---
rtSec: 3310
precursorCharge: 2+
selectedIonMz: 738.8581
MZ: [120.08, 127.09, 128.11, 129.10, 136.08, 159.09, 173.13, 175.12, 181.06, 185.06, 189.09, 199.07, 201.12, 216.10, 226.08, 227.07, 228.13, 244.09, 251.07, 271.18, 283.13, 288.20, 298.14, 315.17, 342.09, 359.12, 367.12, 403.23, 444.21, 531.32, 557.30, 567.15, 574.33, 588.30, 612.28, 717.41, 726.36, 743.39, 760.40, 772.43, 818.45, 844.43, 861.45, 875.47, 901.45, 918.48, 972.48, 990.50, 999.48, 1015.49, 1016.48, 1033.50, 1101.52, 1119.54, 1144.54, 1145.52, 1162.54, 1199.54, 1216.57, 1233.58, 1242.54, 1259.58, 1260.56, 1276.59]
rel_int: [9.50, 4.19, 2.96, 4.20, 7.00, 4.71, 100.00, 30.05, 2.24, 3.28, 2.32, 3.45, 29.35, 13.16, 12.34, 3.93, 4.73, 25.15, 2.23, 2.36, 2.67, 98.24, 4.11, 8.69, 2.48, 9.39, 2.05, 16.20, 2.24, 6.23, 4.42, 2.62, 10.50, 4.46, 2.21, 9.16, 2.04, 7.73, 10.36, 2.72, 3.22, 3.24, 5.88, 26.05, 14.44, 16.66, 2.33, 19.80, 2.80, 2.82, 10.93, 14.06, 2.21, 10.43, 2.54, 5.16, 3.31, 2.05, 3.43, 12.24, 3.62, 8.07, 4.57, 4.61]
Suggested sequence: SLNEDGTWK[Carbamyl]DIR [0.90]
Modifications: carbamylation on K9
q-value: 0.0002
Organism: Echinicola pacifica
Precursor neutral mass: 1475.702 Da
Residues the ladder does not order: S1-L2
Fragment ions:
159.09  W immonium
173.13  a2
175.12  y1
201.12  b2
216.10  internal NE-CO
226.08  internal NE-H2O
228.13  internal LN
244.09  internal NE
271.18  y2-NH3
288.20  y2
298.14  b3-NH3
315.17  b3
359.12  internal NED
403.23  y3
444.21  b4
557.30  y4-NH3
574.33  y4
743.39  y5-NH3
760.40  y5
844.43  y6-NH3
861.45  y6
901.45  y7-NH3
918.48  y7
1015.49  y8-H2O
1016.48  y8-NH3
1033.50  y8
1144.54  y9-H2O
1145.52  y9-NH3
1162.54  y9
1259.58  y10-NH3
1276.59  y10

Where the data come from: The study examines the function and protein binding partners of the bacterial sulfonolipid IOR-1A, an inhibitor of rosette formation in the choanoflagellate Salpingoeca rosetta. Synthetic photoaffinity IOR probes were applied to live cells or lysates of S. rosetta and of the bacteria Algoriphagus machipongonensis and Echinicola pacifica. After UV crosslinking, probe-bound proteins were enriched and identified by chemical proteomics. Digested with trypsin.